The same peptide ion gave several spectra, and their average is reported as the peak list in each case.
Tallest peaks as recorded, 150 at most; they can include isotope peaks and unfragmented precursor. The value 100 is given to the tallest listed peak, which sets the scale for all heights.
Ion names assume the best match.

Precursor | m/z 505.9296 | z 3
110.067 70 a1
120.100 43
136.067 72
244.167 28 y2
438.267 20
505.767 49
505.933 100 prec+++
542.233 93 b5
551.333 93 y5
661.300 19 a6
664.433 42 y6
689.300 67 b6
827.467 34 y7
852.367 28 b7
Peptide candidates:
#1 HGSPYFYLLGHPK (confidence 0.90)
Calculated mass: 1514.7670 Da | Cleavages seen: 5 of 12 | Protein: Membrane-associated guanylate kinase, WW and PDZ domain-containing protein 2 (Magi2, O88382) | Position in protein: 1245-1257 | Taxon: Rattus norvegicus | Order taken from the database: H1-Y5, L9-H11, P12-K13

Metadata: The material is from Rattus norvegicus. Fragmented by CID.